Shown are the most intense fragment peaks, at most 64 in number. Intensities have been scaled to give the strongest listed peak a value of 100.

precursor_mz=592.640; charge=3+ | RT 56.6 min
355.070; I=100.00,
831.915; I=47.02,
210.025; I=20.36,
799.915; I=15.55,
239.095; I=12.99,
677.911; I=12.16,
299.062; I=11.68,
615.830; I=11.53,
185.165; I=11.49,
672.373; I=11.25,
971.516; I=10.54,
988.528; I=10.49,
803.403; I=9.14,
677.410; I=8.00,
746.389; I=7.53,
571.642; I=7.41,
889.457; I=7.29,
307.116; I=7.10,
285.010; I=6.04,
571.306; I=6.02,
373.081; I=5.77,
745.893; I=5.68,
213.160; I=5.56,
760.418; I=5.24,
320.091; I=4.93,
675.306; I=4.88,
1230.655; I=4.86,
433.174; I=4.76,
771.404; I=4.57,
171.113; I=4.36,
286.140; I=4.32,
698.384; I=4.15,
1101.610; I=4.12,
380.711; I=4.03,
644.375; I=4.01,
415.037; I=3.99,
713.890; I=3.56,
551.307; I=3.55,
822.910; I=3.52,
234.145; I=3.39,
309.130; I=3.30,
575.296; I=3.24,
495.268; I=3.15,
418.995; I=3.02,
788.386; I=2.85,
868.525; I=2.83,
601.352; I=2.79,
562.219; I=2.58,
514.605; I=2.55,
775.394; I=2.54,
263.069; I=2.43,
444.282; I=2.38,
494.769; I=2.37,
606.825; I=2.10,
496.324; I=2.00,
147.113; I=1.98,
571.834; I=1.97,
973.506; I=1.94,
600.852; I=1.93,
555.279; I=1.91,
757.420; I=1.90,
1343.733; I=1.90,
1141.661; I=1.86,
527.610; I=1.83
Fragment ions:
m/z 147.113: y1
m/z 171.113: b2
m/z 234.145: y2
m/z 286.140: b3
m/z 320.091: internal GDM[Oxidation]
m/z 380.711: y6^2
m/z 433.174: b4
m/z 444.282: y4
m/z 494.769: y8^2
m/z 551.307: y9^2
m/z 571.306: parent-64^3
m/z 571.642: parent-64^3 iso1
m/z 606.825: y10-18^2
m/z 615.830: y10^2
m/z 672.373: y11^2
m/z 675.306: b6
m/z 713.890: y12-64^2
m/z 745.893: y12^2
m/z 746.389: y12^2 iso1
m/z 760.418: y6
m/z 771.404: y13-64^2
m/z 788.386: b7
m/z 799.915: y14-64^2
m/z 803.403: y13^2
m/z 822.910: y14-18^2
m/z 831.915: y14^2
m/z 889.457: y7
m/z 988.528: y8
m/z 1101.610: y9
m/z 1230.655: y10
m/z 1343.733: y11
Best match: IGDM[Oxidation]IEIVEC[Carbamidomethyl]RPISK - 0.99
Chemical formula: C75H130N20O25S2; Calculated mass: 1774.8957 Da; Share of listed intensity explained: 44%; Cleavages seen: 12 of 14; Protein: Small ribosomal subunit protein uS17 (rpsQ, Q3ZZL5); Location: 55-69; Protein's organism: Dehalococcoides mccartyi; Precursor neutral mass: 1774.898 Da

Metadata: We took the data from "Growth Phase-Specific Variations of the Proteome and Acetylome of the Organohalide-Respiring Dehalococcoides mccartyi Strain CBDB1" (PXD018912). Derived from Dehalococcoides mccartyi CBDB1. Urea lysis with freeze/thaw and sonication, DTT/IAA, trypsin digestion, C18 desalting; acetyl-lysine peptides enriched with PTMScan antibody beads; nanoLC C18 100 min gradient, Orbitrap Fusion or Q Exactive HF, HCD data-dependent acquisition. Conditions of this sample: strain: CBDB1; material: cells; medium: carbonate-buffered synthetic medium with acetate, hydrogen and 1,2,3-trichlorobenzene. Enzyme used for proteolysis: trypsin.